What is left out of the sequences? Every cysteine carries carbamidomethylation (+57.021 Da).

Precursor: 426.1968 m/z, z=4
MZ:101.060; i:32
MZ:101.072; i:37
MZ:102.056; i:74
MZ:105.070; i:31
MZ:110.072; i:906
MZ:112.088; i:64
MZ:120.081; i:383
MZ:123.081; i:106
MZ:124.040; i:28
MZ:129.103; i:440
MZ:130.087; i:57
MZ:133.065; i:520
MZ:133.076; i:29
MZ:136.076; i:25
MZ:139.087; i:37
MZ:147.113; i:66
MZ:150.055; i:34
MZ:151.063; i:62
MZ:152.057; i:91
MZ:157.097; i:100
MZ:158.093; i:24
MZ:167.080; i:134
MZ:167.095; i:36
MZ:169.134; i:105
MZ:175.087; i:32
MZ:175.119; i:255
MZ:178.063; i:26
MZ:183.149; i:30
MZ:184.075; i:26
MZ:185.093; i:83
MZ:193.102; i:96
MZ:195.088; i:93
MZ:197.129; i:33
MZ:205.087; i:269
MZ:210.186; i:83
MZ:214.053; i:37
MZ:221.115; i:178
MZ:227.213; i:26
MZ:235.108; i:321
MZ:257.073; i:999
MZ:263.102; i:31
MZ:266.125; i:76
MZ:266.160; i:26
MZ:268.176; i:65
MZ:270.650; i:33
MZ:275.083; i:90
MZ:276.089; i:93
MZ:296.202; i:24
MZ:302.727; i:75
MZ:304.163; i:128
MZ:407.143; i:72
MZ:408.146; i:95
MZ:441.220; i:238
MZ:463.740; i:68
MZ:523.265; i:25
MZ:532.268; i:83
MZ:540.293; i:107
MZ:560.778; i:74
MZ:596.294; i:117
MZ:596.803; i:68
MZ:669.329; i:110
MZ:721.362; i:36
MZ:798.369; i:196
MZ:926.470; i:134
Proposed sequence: TM(ox)DFAGHKEEVHER
Assignment confidence: 99%
Modified residues: oxidation on M2
Chemical formula: C71H108N22O25S
Precursor mass error: +0.2 ppm
Share of listed intensity explained: 42%
Cleavages seen: 10 of 13
Protein match: Ketol-acid reductoisomerase, mitochondrial (ilv-2, P38674)
Residues: 56-69
Observed mass: 1700.758 Da
Order taken from the database: T1-F4
Labelled peaks: 110.072 immonium H | 120.081 immonium F | 175.119 y1 | 441.220 y3 | 798.369 y6 | 221.115 y3^2 | 926.470 y7 | 304.163 y2 | 596.294 y10^2 | 669.329 y5 | 540.293 y4 | 185.093 b2-CH4SO | 532.268 y8^2 | 266.125 AGH internal | 102.056 immonium E | 560.778 y9^2 | 463.740 y7^2 | 112.088 immonium R-NH3 | 270.650 y4^2 | 523.265 y4-NH3 | 158.093 y1-NH3

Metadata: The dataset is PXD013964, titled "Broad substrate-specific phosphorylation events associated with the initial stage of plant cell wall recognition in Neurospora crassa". The origin of the sample is Neurospora crassa. Conditions of this sample: strain: FGSC 2489; genotype: wild type; medium: Vogel's salts, pre-grown on 2% sucrose; treatment: cellobiose; dose: 0.5%; time: 2 minute; extract: IMAC phosphopeptide enrichment. Protease: trypsin. The instrument was Q Exactive.